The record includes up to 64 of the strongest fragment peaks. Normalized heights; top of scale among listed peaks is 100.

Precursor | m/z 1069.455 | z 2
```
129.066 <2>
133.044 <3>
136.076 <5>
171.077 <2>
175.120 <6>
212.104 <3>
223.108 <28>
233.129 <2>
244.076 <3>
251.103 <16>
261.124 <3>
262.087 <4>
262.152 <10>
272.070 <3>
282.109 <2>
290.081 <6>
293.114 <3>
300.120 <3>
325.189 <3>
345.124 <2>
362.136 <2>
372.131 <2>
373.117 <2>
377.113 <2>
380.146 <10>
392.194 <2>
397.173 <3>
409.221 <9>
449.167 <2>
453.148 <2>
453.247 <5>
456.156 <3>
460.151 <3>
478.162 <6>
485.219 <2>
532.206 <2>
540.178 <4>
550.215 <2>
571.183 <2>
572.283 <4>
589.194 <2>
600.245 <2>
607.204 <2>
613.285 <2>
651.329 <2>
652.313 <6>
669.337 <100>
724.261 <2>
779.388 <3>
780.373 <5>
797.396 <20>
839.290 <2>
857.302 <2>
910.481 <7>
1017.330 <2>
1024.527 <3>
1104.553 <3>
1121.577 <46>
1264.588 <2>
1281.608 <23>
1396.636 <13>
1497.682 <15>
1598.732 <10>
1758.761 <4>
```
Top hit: SYEC[+57.0215]TTDC[+57.0215]PNLQPYFSR
P(correct): 0.99
Matched intensity: 92%
Cleavages seen: 15 of 16
Protein's organism: Homo sapiens
Measured neutral mass: 2136.895 Da
Order taken from the database: S1-Y2
Identified fragments: 175.120 = y(1) | 262.152 = y(2) | 409.221 = y(3) | 572.283 = y(4) | 669.337 = y(5) | 797.396 = y(6) | 910.481 = y(7) | 1024.527 = y(8) | 1121.577 = y(9) | 1281.608 = y(10) | 1396.636 = y(11) | 1497.682 = y(12) | 1598.732 = y(13) | 1758.761 = y(14) | 251.103 = b(2) | 380.146 = b(3) | 540.178 = b(4) | 857.302 = b(7) | 1017.330 = b(8) | 392.194 = y(3)-NH3 | 651.329 = y(5)-H2O | 652.313 = y(5)-NH3 | 779.388 = y(6)-H2O | 780.373 = y(6)-NH3 | 1104.553 = y(9)-NH3 | 1264.588 = y(10)-NH3 | 362.136 = b(3)-H2O | 724.261 = b(6)-H2O | 839.290 = b(7)-H2O | 223.108 = a(2) | 212.104 = internal-PN | 233.129 = internal-PY-CO | 244.076 = internal-C[+57.0215]T-H2O | 261.124 = internal-PY | 262.087 = internal-C[+57.0215]T | 272.070 = internal-EC[+57.0215]-H2O | 290.081 = internal-EC[+57.0215] | 293.114 = internal-YE | 325.189 = internal-PNL | 373.117 = internal-DC[+57.0215]P | 377.113 = internal-TDC[+57.0215] | 453.148 = internal-YEC[+57.0215] | 453.247 = internal-PNLQ | 478.162 = internal-C[+57.0215]TTD | 485.219 = internal-C[+57.0215]PNL | 133.044 = imm. C(cam) | 136.076 = imm. Y

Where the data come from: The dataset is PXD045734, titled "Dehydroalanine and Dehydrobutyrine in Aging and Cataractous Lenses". The sample was prepared from Homo sapiens. The sample: material: lens fiber cells; extract: urea-insoluble fraction; lens region: inner nucleus. The proteins were cleaved with trypsin. Recorded with HCD fragmentation (instrument: Q Exactive).